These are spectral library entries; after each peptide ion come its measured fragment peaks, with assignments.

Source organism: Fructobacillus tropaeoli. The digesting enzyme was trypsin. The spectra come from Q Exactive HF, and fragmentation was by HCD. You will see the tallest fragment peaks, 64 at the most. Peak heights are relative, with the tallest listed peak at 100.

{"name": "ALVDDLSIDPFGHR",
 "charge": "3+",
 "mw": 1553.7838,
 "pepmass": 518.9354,
 "peaks": [[55.05, 3], [60.05, 1, "immonium S"], [68.14, 1], [70.07, 12, "immonium P"], [72.08, 42, "immonium V"], [84.05, 1], [84.08, 1], [86.10, 100, "immonium L/I"], [88.04, 3, "immonium D"], [101.07, 1], [110.07, 3, "immonium H"], [120.08, 5, "immonium F"], [129.10, 2], [136.08, 2], [143.12, 1], [147.11, 1], [149.05, 1], [155.12, 1], [157.13, 65, "a_2+"], [167.06, 2], [169.10, 2], [173.13, 6, "int LS-CO"], [175.12, 10, "y_1+"], [183.11, 2, "int LS-H2O"], [185.13, 31, "b_2+"], [185.16, 6, "int LV-CO"], [187.11, 4, "int VD-CO"], [201.12, 12, "int LS"], [203.07, 2, "int DD-CO"], [212.76, 4], [213.16, 2, "int LV"], [215.10, 5, "int VD"], [217.13, 2], [229.12, 4, "int DL"], [231.06, 5, "int DD"], [239.17, 1], [282.18, 1], [284.20, 1, "b_3+"], [298.14, 3, "int DLS-H2O"], [299.06, 7], [303.73, 1], [307.16, 4, "y_5++"], [312.18, 2, "y_2+"], [316.15, 6, "int DLS"], [330.13, 19, "int VDD"], [344.15, 5, "int DDL"], [344.98, 1], [369.20, 8, "y_3+"], [395.15, 1], [397.21, 1], [399.15, 2], [413.17, 7], [415.04, 1], [415.23, 2], [429.23, 1, "int DLSI"], [431.18, 4, "int DDLS"], [443.21, 2, "int LVDD"], [512.23, 2], [516.27, 5, "y_4+"], [526.25, 1], [596.29, 2, "y_5-NH3+"], [613.32, 35, "y_5+"], [728.35, 5, "y_6+"], [841.43, 1, "y_7+"]]}
P(correct): 99%

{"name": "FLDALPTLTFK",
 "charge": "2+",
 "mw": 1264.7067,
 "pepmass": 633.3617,
 "peaks": [[70.07, 9, "immonium P"], [72.08, 11], [74.06, 3, "immonium T"], [84.04, 3], [84.08, 5, "immonium K-NH3"], [86.06, 2], [86.09, 3], [86.10, 62, "immonium L/I"], [101.07, 3], [107.97, 1], [110.07, 4], [113.24, 2], [120.08, 100, "immonium F"], [120.09, 2], [120.09, 3], [129.10, 5, "y_1-H2O+"], [130.09, 3, "y_1-NH3+"], [136.08, 5], [143.12, 2], [147.11, 6, "y_1+"], [159.09, 3], [171.11, 2, "int PT-CO"], [175.12, 3], [180.99, 2], [181.10, 3, "int PT-H2O"], [185.16, 4], [187.07, 2, "int DA"], [187.14, 2, "int TL-CO"], [199.11, 5, "int PT"], [213.16, 3], [215.14, 3, "int TL"], [229.12, 4, "int LD"], [233.16, 58, "a_2+"], [261.16, 13, "b_2+"], [276.17, 2], [282.15, 2], [284.20, 2], [294.18, 7, "y_2+"], [300.15, 13, "int LDA"], [301.23, 2], [303.72, 7], [312.19, 3, "int LPT"], [329.22, 2], [332.20, 2], [334.14, 4], [376.19, 18, "b_3+"], [385.24, 2], [395.23, 15, "y_3+"], [413.24, 7, "int LDAL"], [413.63, 2], [419.23, 3, "a_4+"], [444.25, 2], [447.23, 9, "b_4+"], [508.31, 4, "y_4+"], [515.28, 2], [532.31, 3], [560.30, 2], [609.36, 2, "y_5+"], [688.40, 3, "y_6-H2O+"], [706.41, 20, "y_6+"], [714.98, 3], [724.76, 2], [1010.65, 2]]}
P(correct): 99%

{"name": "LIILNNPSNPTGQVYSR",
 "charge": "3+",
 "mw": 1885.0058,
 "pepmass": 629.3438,
 "peaks": [[56.05, 2], [69.07, 3], [70.03, 2], [70.07, 71, "immonium P"], [72.08, 9, "immonium V"], [74.06, 3, "immonium T"], [84.05, 3, "immonium Q-NH3"], [84.08, 3], [86.10, 100, "immonium L/I"], [87.06, 18, "immonium N"], [101.07, 2, "immonium Q"], [104.05, 2], [110.07, 3], [120.08, 4], [129.10, 4], [136.08, 4, "immonium Y"], [143.12, 2], [147.11, 3], [167.08, 3, "int PS-H2O"], [171.11, 6, "int PT-CO"], [173.09, 2], [173.13, 6], [175.12, 5, "y_1+"], [183.11, 3], [183.15, 2], [184.07, 2], [185.09, 2, "int PS"], [186.09, 3, "int GQ"], [199.11, 4, "int PT"], [199.18, 56, "a_2+"], [201.12, 4], [203.07, 2], [211.14, 2], [212.02, 5], [212.04, 19], [212.10, 3, "int NP"], [227.15, 2], [227.18, 41, "b_2+"], [228.13, 4, "int LN"], [229.09, 5, "int NN"], [236.10, 2], [238.12, 2], [262.15, 2, "y_2+"], [279.17, 2], [281.12, 8, "int NPS-H2O"], [299.14, 7, "int NPS"], [303.75, 4], [325.15, 2], [340.26, 10, "b_3+"], [341.22, 3, "int ILN"], [342.18, 3, "int LNN"], [410.24, 2], [425.21, 11, "y_3+"], [438.23, 3], [454.24, 2, "y_8++"], [454.30, 2, "int IILN"], [455.26, 4, "int ILNN"], [505.27, 2], [524.28, 5, "y_4+"], [559.30, 2], [681.43, 3, "b_6+"], [709.36, 12, "y_6+"], [810.40, 3, "y_7+"], [907.45, 3, "y_8+"]]}
P(correct): 99%

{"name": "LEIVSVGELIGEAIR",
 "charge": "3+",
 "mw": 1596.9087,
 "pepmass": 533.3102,
 "peaks": [[54.75, 1], [69.07, 3], [69.98, 1], [70.07, 2], [72.08, 9, "immonium V"], [84.04, 3, "immonium E-H2O"], [86.10, 100, "immonium L/I"], [86.10, 1], [97.23, 1], [102.06, 6, "immonium E"], [114.80, 1], [149.04, 1], [159.11, 2], [167.06, 4], [170.04, 1], [171.11, 1, "int IG"], [175.12, 7, "y_1+"], [185.17, 2], [187.07, 6, "int GE"], [199.18, 3, "int LI-CO"], [215.14, 9, "a_2+"], [221.08, 4], [225.04, 5], [227.18, 1, "int LI"], [239.09, 10], [243.13, 13, "b_2+"], [258.11, 2, "int GEA"], [271.18, 2, "y_2-NH3+"], [282.18, 2], [286.14, 1, "int VGE"], [288.20, 2, "y_2+"], [299.06, 4], [300.15, 2, "int GEL"], [303.73, 8], [338.26, 1], [339.21, 1], [342.21, 2], [343.20, 1, "int VSVG"], [355.16, 1], [356.22, 4, "b_3+"], [359.24, 6, "y_3+"], [411.22, 3], [425.24, 1], [468.24, 3], [488.28, 4, "y_4+"], [510.29, 2], [513.31, 1], [524.31, 1, "b_5-H2O+"], [545.30, 31, "y_5+"], [569.20, 1], [581.33, 2], [585.69, 2], [641.38, 1, "b_6+"], [642.92, 1], [658.39, 9, "y_6+"], [713.99, 2], [809.42, 1], [938.00, 1], [940.69, 1], [976.70, 1], [1133.57, 1], [1298.80, 1]]}
P(correct): 99%

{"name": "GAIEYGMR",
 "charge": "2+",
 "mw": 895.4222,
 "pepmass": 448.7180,
 "peaks": [[56.05, 4], [60.04, 1], [69.07, 3], [70.07, 3], [72.08, 5], [74.06, 2], [84.04, 3, "immonium E-H2O"], [84.08, 2], [86.10, 100, "immonium L/I"], [88.04, 2], [91.06, 1], [101.07, 12, "a_2+"], [102.06, 3, "immonium E"], [104.05, 4, "immonium M"], [110.07, 3], [112.09, 1, "immonium R-NH3"], [120.08, 2], [129.07, 6, "b_2+"], [129.10, 2], [136.08, 7, "immonium Y"], [147.11, 1], [149.02, 2], [157.13, 3, "int AI-CO"], [158.09, 3, "y_1-NH3+"], [159.08, 1], [175.12, 9, "y_1+"], [185.13, 1, "int AI"], [187.07, 2], [197.13, 2], [212.84, 2], [212.87, 1], [215.14, 8, "int IE-CO"], [242.15, 5, "b_3+"], [243.13, 6, "int IE"], [247.11, 2], [272.14, 1], [289.13, 1, "y_2-NH3+"], [289.16, 2], [306.16, 1, "y_2+"], [346.16, 3, "y_3-NH3+"], [350.13, 1, "int EYG"], [360.03, 1], [361.02, 2], [362.03, 3], [363.18, 9, "y_3+"], [402.25, 3], [509.22, 2, "y_4-NH3+"], [526.24, 23, "y_4+"], [637.28, 3, "y_5-H2O+"], [638.27, 1], [655.29, 17, "y_5+"], [768.37, 2, "y_6+"]]}
P(correct): 99%